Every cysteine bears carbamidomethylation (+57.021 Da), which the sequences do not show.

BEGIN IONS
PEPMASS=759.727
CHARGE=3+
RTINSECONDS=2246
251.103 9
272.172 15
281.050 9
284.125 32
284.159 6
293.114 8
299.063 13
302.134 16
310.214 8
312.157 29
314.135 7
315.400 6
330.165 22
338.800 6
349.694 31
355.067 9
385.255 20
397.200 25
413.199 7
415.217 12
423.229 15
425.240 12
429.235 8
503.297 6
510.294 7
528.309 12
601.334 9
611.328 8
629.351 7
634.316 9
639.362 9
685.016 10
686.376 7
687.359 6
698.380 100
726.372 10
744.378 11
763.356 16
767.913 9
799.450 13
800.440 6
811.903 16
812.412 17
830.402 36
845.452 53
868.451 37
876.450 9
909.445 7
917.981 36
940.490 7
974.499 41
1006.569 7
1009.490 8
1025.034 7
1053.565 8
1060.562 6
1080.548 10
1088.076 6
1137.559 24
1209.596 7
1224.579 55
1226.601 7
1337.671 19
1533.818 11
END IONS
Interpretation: DVSILTDPVISYEFPTDLPR - very high, 99%
Modifications: none
Molecular formula: C104H161N23O34
Bonds covered: 14 of 19
Source protein: MBL fold metallo-hydrolase (HNV28_16430, A0A7Y4IJB1)
Protein positions: 265-284
Stretches of unproven order: D1-S3, P8-V9, T16-D17, P19-R20
Peak annotations: int. SY 251.103 | y2 272.172 | b3-H2O 284.125 | int. YE 293.114 | b3 302.134 | int. PVI 310.214 | int. DPV 312.157 | int. TDP 314.135 | int. LTD 330.165 | y6²⁺ 349.694 | y3 385.255 | b4 415.217 | y7²⁺ 423.229 | int. DPVI 425.240 | b5-H2O 510.294 | b5 528.309 | y5 601.334 | b6 629.351 | y6 698.380 | b7-H2O 726.372 | b7 744.378 | y7 845.452 | b9 940.490 | y8 974.499 | y9 1137.559 | y10 1224.579 | y11 1337.671

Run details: The sample comes from Myxococcus xanthus. Sample conditions: material: cells; treatment: biotin 100 µM and cephalexin 35 µg/ml; time: 4 h; medium: 1% CTT liquid medium; extract: streptavidin enrichment of biotinylated proteins, on-bead tryptic digest. The digestion used trypsin. Setup: Orbitrap Exploris 480, HCD.